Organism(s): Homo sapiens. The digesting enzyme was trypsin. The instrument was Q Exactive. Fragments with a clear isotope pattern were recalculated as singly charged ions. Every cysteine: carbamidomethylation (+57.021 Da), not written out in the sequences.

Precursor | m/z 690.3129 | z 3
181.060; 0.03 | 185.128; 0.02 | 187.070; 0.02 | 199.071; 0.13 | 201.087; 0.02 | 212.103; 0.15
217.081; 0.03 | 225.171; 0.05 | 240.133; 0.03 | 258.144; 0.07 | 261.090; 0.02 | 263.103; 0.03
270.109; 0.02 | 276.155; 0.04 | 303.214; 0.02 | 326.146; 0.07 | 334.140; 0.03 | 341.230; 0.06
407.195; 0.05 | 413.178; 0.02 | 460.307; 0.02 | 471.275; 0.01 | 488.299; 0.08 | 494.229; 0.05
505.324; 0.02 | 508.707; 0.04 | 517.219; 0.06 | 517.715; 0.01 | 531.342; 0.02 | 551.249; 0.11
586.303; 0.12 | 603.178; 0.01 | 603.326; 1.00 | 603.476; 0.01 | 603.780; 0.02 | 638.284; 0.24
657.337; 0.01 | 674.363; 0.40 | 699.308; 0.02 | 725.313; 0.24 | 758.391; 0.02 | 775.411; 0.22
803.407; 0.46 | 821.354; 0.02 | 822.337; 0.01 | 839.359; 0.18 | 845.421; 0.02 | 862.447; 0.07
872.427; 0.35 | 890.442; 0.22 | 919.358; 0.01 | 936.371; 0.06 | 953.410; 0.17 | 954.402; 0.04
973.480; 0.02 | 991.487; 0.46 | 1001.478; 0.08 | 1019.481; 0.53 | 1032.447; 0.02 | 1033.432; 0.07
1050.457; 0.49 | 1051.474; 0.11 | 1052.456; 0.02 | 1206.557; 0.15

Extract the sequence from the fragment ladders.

The precursor ion (m/z 690.3129, charge 3+) has a neutral mass of 2067.917 Da.

y ions read from the C-terminal end; the starting point is water plus a proton (19.018):
y2 276.155: +257.137 = a mass that would fit E + K, or R + T
y3 407.195: +131.040 = M
y4 494.229: +87.034 = S
y5 551.249: +57.020 = G
y6 638.284: +87.035 = S
y7 725.313: +87.029 = S
y8 839.359: +114.046 = N
y9 953.410: +114.051 = N
y10 1050.457: +97.047 = P
Gap between the last y ion and the whole peptide (MH+): 1018.47 = a gap of unknown composition

b ladder, starting at 1.007 for a proton, read from the N-terminus:
b(n) 341.230: +340.223 = a gap of unknown composition
b(n) 488.299: +147.069 = F
b(n) 603.326: +115.027 = D
b(n) 674.363: +71.037 = A
b(n) 803.407: +129.044 = E
b(n) 890.442: +87.035 = S
b(n) 1019.481: +129.039 = E

From these steps alone: [340.223 Da]FDAESEPNNSSGSM[257.137 Da].

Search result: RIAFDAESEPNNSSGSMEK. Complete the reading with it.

The gap of 340.223 is RIA, calculated 340.222.
The gap of 257.137 is EK, calculated 257.138.
The whole peptide comes to 2067.917 Da, against 2067.917 measured.

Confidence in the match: 99%
Ion assignments: 603.326 (b5), 1019.481 (b9), 1050.457 (y10), 991.487 (a9), 803.407 (b7), 674.363 (b6), 872.427 (b8-18), 638.284 (y6), 725.313 (y7), 775.411 (a7), 890.442 (b8), 839.359 (y8), 953.410 (y9), 212.103 (internal-PN), 199.071 (internal-ES-18), 586.303 (b5-17), 551.249 (y5), 488.299 (b4), 1001.478 (b9-18), 1033.432 (y10-17), 326.146 (internal-PNN), 258.144 (y2-18), 862.447 (a8), 517.219 (y10-17^2), 936.371 (y9-17), 341.230 (b3), 407.195 (y3), 494.229 (y4), 276.155 (y2), 217.081 (internal-ES), 334.140 (internal-AFD), 263.103 (internal-FD), 460.307 (a4), 1032.447 (y10-18), 201.087 (internal-AE), 185.128 (internal-IA), 413.178 (internal-PNNS), 187.070 (internal-DA), 821.354 (y8-18), 261.090 (internal-ME), 471.275 (b4-17), 822.337 (y8-17), 657.337 (b6-17)